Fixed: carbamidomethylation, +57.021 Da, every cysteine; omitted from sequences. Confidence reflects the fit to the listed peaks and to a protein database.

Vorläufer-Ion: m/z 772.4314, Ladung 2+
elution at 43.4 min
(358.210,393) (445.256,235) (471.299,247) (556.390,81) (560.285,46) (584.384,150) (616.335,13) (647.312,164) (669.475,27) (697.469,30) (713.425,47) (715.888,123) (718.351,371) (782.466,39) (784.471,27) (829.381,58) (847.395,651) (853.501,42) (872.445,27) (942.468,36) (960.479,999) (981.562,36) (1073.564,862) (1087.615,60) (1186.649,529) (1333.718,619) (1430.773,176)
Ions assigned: y5 (445.26), y6 +D (560.29), y7 +S (647.31), y8 +A (718.35), y9 +E (847.40), y10 +L (960.48), y11 +L (1073.56), y12 +L (1186.65), y13 +F (1333.72), y14 +P (1430.77), y14 2+ (715.89), b3 +IPF (358.21), b4 +L (471.30), b5 +L (584.38), b6 +L (697.47), y9-H2O (829.38), y10-H2O (942.47), a5 (556.39), a6 (669.48), internal PFLLLE (713.43)
Proposed sequence: IPFLLLEASDGVGGR
Chance of being right: 99%
Alternatives: -
PTMs: none
Elemental formula: C70H114N18O21
Monoisotopic mass: 1542.8406 Da
Mass error: +5.0 ppm
Intensity explained: 96%
Bonds covered: 10 of 14
Order not fixed by the main ion series: G11-R15

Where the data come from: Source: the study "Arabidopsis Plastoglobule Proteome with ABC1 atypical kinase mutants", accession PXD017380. The sample material stems from Arabidopsis thaliana. Recorded for this sample: strain: Col-0; time: 2.5 weeks growth; medium: soil, 16 hour photoperiod. The sample was digested using trypsin. The instrument was Q Exactive.